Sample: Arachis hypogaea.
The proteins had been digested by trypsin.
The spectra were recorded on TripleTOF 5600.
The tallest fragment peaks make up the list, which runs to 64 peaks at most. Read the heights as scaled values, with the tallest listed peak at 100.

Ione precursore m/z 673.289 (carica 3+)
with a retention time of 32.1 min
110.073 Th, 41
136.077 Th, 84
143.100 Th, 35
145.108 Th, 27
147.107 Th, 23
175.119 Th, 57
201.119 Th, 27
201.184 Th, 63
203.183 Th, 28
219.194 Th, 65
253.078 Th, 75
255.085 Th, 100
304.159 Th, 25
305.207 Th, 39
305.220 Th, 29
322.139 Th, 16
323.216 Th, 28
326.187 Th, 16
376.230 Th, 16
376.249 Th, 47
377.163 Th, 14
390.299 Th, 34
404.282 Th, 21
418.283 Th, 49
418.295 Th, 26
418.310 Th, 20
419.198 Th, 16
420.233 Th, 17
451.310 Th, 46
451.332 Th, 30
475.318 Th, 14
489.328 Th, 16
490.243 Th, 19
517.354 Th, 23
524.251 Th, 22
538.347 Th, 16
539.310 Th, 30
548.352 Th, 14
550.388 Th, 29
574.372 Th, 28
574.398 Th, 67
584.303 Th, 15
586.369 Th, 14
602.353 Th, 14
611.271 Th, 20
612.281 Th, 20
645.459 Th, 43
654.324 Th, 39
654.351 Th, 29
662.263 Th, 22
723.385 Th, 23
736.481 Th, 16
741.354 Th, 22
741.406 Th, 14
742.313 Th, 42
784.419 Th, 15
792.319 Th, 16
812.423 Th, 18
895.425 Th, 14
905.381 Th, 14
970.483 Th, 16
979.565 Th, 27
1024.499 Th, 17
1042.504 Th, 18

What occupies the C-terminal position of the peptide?
R, that is, arginine.

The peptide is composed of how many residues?
Peptide length = 15 residues.

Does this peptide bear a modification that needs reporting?
Yes, specifically an iTRAQ 8-plex tag on the N-terminus.

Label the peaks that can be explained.
imm(Y) = 136.077 | y1 = 175.119 | cleaved tag = 305.207 | internal-SSF = 322.139 | b1 = 376.249 | y3-H2O = 419.198 | y4 = 524.251 | b2 = 539.310 | y5 = 611.271 | b3 = 654.351 | b4-H2O = 723.385 | b4 = 741.354 | y6 = 742.313 | a5 = 784.419 | b5 = 812.423 | b6-H2O = 895.425 | y7 = 905.381 | b7-H2O = 1024.499 | b7 = 1042.504

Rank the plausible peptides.
(itraq8)-AYDSATEAYMSSFDR (very high)